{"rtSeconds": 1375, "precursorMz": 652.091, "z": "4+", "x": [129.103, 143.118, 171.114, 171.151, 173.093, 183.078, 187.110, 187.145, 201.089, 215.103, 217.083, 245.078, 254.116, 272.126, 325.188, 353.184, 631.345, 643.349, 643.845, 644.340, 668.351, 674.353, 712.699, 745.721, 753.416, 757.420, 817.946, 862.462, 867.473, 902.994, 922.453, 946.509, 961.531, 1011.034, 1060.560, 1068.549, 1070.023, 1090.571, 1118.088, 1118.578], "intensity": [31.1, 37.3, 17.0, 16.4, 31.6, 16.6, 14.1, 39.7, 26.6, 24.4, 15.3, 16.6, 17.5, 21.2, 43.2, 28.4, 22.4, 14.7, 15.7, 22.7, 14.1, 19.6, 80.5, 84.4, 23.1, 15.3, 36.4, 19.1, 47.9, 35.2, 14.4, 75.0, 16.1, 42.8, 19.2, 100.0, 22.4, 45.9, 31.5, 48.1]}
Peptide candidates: {"EAAVVDESAVEAELKRRQDQYAK": 0.90}
Mods: none | Chemical formula: C110H181N33O40 | Calculated mass: 2604.3144 Da | Source protein: Trigger factor (tig, A0A8S0Y1G2) | Species: Acididesulfobacillus acetoxydans
Peak labels:
129.103: y1-H2O
143.118: int AV-CO
171.114: int AV
173.093: a2
183.078: b2-H2O
187.110: int VD-CO
201.089: b2
215.103: int VD
217.083: int ES
245.078: int DE
254.116: b3-H2O
272.126: b3
353.184: b4-H2O
631.345: y16^3+
674.353: y17^3+
712.699: y18^3+
745.721: y19^3+
753.416: y12^2+
817.946: y13^2+
867.473: y14^2+
902.994: y15^2+
946.509: y16^2+
1011.034: y17^2+
1068.549: y18^2+
1118.088: y19^2+

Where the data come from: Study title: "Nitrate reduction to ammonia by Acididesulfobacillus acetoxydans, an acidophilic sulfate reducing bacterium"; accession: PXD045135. This one is from Acididesulfobacillus acetoxydans. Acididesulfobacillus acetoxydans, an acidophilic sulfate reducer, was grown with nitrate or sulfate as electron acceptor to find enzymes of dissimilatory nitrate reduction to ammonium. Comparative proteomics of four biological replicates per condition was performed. Sample conditions: strain: DSM 29876; material: cells; medium: anoxic basal medium with glycerol and yeast extract; time: mid-exponential phase; treatment: nitrate as electron acceptor (20 mM nitrate). The enzyme used for digestion was trypsin. The measurements used Orbitrap Exploris 480 as the mass spectrometer and HCD for fragmentation.